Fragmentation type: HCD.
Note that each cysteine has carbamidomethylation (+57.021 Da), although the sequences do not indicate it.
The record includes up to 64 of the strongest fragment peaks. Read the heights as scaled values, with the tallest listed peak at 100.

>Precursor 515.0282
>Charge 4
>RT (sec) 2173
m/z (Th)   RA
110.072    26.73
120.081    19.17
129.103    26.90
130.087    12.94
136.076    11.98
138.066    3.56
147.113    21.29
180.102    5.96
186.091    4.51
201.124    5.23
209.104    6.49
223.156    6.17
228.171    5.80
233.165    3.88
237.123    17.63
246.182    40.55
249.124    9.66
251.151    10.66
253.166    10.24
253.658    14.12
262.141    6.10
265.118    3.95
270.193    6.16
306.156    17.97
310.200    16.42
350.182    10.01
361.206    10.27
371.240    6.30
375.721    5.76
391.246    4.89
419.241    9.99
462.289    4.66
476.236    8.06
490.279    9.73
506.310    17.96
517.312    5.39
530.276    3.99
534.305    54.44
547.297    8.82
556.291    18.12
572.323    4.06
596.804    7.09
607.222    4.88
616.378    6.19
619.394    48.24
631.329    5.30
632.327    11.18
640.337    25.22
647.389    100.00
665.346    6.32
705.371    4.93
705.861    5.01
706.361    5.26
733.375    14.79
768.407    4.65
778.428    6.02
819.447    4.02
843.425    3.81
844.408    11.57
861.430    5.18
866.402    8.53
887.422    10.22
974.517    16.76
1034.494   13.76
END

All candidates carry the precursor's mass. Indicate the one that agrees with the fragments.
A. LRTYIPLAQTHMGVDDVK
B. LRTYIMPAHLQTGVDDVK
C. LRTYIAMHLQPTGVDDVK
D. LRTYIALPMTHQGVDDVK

Candidate B.

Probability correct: 0.99
Explained peaks:
110.072,imm(H)
129.103,y1-18
130.087,y1-17
136.076,imm(Y)
147.113,y1
209.104,int. AH
223.156,int. HL-28
228.171,y2-18
237.123,int. TY-28
246.182,y2
251.151,int. HL
253.166,b2-17
265.118,int. TY
270.193,b2
306.156,int. PAH
361.206,y3
371.240,b3
419.241,int. PAHL
476.236,y4
506.310,a4
534.305,b4
547.297,int. PAHLQ
556.291,y10^2+
619.394,a5
631.329,y12-18^2+
632.327,y6
640.337,y12^2+
647.389,b5
705.861,y13^2+
706.361,y13^2+ iso1
733.375,y7
778.428,b6
843.425,y8-18
844.408,y8-17
861.430,y8
974.517,y9